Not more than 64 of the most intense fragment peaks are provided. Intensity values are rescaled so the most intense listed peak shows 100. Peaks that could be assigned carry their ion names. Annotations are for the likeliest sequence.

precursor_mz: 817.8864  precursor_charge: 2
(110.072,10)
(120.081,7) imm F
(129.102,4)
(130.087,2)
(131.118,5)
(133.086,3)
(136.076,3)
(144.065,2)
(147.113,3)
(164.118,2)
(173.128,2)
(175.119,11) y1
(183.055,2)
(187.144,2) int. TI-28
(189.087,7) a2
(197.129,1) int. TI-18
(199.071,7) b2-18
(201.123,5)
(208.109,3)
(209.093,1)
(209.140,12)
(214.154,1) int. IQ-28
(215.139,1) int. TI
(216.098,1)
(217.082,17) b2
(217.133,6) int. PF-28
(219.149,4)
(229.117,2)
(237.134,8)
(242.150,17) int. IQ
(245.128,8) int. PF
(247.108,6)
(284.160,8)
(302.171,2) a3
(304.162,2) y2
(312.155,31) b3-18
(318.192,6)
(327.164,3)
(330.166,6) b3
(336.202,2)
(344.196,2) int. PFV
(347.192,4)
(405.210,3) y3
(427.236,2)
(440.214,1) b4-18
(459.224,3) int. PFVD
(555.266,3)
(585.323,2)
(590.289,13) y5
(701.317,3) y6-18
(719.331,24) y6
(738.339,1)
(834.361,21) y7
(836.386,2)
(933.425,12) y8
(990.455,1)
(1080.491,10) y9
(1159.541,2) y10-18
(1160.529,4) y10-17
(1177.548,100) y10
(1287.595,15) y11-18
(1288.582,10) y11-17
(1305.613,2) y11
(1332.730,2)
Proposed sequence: DTIQPFVDEGQTER (99%)
Calculated monoisotopic mass: 1633.7584 Da | Share of listed intensity explained: 75% | Bond coverage: 11 of 13 | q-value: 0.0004 | Order not shown by the fragments: D1-T2, G10-Q11

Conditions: The study covers Spodoptera frugiperda and Trichoplusia ni. Proteins were proteolysed with trypsin. Note that fragments of known charge are reported as if singly charged.